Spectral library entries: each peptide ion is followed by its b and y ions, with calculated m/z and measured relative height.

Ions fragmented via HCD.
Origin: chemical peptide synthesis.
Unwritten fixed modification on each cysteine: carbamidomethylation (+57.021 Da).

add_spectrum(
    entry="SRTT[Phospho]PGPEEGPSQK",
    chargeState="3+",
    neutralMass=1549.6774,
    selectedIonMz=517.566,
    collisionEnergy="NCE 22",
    ms2={147.113: (3, "y1"), 230.132: (3, "y4^2"), 244.140: (1, "b2"), 258.642: (2, "y5^2"), 275.171: (1, "y2"), 323.164: (2, "y6^2"), 340.642: (16, "b6^2"), 345.188: (1, "b3"), 362.203: (1, "y3"), 389.168: (4, "b7^2"), 436.211: (100, "y8^2"), 453.689: (17, "b8^2"), 459.256: (12, "y4"), 513.249: (18, "y10^2"), 516.278: (30, "y5"), 526.202: (11, "b4"), 546.721: (6, "b10^2"), 638.764: (2, "b12^2"), 645.320: (27, "y6"), 654.279: (1, "y12^2"), 680.276: (66, "b6"), 702.793: (2, "b13^2"), 774.363: (12, "y7"), 871.416: (23, "y8"), 906.372: (4, "b8"), 928.437: (2, "y9"), 1035.414: (1, "b9"), 1092.436: (2, "b10")}
)

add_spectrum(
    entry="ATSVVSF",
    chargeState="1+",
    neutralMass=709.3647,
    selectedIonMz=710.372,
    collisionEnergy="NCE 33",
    ms2={166.086: (16, "y1"), 173.092: (35, "b2"), 253.118: (54, "y2"), 260.124: (32, "b3"), 359.193: (100, "b4"), 458.261: (11, "b5")}
)

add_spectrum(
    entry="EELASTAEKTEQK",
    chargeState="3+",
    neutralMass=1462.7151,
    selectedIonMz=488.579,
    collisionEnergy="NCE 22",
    ms2={259.092: (5, "b2"), 275.171: (2, "y2"), 417.222: (3, "y7^2"), 467.746: (14, "y8^2"), 505.262: (1, "y4"), 511.262: (80, "y9^2"), 546.780: (100, "y10^2"), 603.322: (55, "y11^2"), 667.844: (2, "y12^2"), 833.436: (1, "y7")}
)

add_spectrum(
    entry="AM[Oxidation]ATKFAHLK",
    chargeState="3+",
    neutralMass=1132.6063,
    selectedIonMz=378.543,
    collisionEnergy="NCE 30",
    ms2={147.113: (57, "y1"), 199.132: (11, "y3^2"), 219.080: (47, "b2"), 234.650: (4, "y4^2"), 260.197: (44, "y2"), 290.117: (8, "b3"), 308.184: (10, "y5^2"), 369.186: (2, "b7^2"), 372.232: (27, "y6^2"), 391.165: (2, "b4"), 397.256: (40, "y3"), 422.756: (36, "y7^2"), 458.274: (45, "y8^2"), 468.293: (56, "y4"), 531.792: (27, "y9^2"), 615.361: (100, "y5"), 666.328: (8, "b6"), 743.456: (35, "y6"), 844.504: (16, "y7"), 915.541: (2, "y8")}
)

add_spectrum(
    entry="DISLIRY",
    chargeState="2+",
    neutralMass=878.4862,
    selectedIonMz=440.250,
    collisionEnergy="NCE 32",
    ms2={182.081: (7, "y1"), 229.118: (10, "b2"), 316.150: (2, "b3"), 338.182: (5, "y2"), 451.266: (14, "y3"), 564.350: (11, "y4"), 651.382: (100, "y5")}
)

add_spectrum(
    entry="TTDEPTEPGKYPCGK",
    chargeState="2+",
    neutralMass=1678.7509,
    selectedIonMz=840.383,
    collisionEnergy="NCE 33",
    ms2={147.113: (3, "y1"), 203.103: (12, "b2"), 204.134: (9, "y2"), 318.130: (24, "b3"), 364.165: (9, "y3"), 447.172: (13, "b4"), 453.729: (7, "y8^2"), 461.218: (72, "y4"), 518.250: (2, "y9^2"), 568.774: (2, "y10^2"), 617.300: (45, "y11^2"), 624.281: (26, "y5"), 645.273: (4, "b6"), 681.822: (2, "y12^2"), 739.335: (3, "y13^2"), 752.376: (5, "y6"), 774.315: (4, "b7"), 789.859: (3, "y14^2"), 809.397: (6, "y7"), 906.450: (100, "y8"), 1035.493: (8, "y9"), 1136.541: (11, "y10"), 1219.548: (6, "b11"), 1233.593: (45, "y11"), 1477.663: (4, "y13")}
)

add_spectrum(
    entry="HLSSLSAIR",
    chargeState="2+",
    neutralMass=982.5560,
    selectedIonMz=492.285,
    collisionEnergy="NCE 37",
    ms2={175.119: (22, "y1"), 251.150: (50, "b2"), 288.203: (1, "y2"), 359.240: (2, "y3"), 446.272: (3, "y4"), 559.356: (4, "y5"), 646.388: (11, "y6"), 733.420: (100, "y7"), 846.504: (47, "y8")}
)

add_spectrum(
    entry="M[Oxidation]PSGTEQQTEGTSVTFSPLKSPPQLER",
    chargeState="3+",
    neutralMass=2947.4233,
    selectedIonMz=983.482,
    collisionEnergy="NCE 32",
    ms2={175.119: (31, "y1"), 245.095: (39, "b2"), 332.127: (12, "b3"), 370.208: (7, "y6^2"), 477.772: (9, "y8^2"), 582.840: (18, "y10^2"), 619.239: (11, "b6"), 626.356: (23, "y11^2"), 642.357: (6, "y5"), 699.891: (7, "y12^2"), 739.410: (100, "y6"), 747.298: (6, "b7"), 750.414: (25, "y13^2"), 799.949: (6, "y14^2"), 826.442: (94, "y7"), 843.465: (16, "y15^2"), 875.356: (14, "b8"), 893.989: (9, "y16^2"), 922.499: (48, "y17^2"), 954.537: (31, "y8"), 987.021: (32, "y18^2"), 1037.544: (68, "y19^2"), 1067.621: (9, "y9"), 1101.574: (31, "y20^2"), 1164.674: (86, "y10"), 1230.124: (12, "y22^2"), 1251.706: (48, "y11"), 1309.159: (17, "y24^2"), 1352.675: (19, "y25^2"), 1398.774: (21, "y12"), 1499.822: (21, "y13"), 1685.922: (6, "y15")}
)

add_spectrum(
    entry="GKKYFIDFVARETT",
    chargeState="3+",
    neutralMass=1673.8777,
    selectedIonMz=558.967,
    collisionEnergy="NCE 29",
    ms2={120.066: (21, "y1"), 186.124: (6, "b2"), 221.113: (3, "y2"), 312.679: (2, "b5^2"), 314.219: (3, "b3"), 338.685: (5, "y6^2"), 369.221: (6, "b6^2"), 412.219: (3, "y7^2"), 426.734: (22, "b7^2"), 477.282: (8, "b4"), 500.269: (9, "b8^2"), 506.257: (10, "y4"), 549.803: (6, "b9^2"), 577.294: (100, "y5"), 624.350: (14, "b5"), 663.372: (2, "b11^2"), 676.362: (58, "y6"), 727.893: (5, "b12^2"), 737.434: (16, "b6"), 745.388: (7, "y12^2"), 778.417: (6, "b13^2"), 823.431: (31, "y7"), 852.461: (12, "b7"), 938.458: (31, "y8"), 999.530: (10, "b8"), 1051.542: (2, "y9")}
)

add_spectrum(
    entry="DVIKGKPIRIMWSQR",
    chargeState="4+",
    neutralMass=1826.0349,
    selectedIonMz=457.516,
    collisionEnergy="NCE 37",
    ms2={175.119: (59, "y1"), 215.103: (14, "b2"), 303.178: (4, "y2"), 328.187: (2, "b3"), 390.210: (21, "y3"), 396.222: (5, "y9^3"), 457.927: (15, "y11^3"), 488.761: (8, "y7^2"), 500.626: (15, "y12^3"), 513.303: (2, "b5"), 538.320: (5, "y13^3"), 545.303: (22, "y8^2"), 576.289: (13, "y4"), 593.829: (93, "y9^2"), 641.398: (4, "b6"), 657.877: (10, "y10^2"), 686.388: (100, "y11^2"), 707.329: (4, "y5"), 750.435: (24, "y12^2"), 820.413: (7, "y6")}
)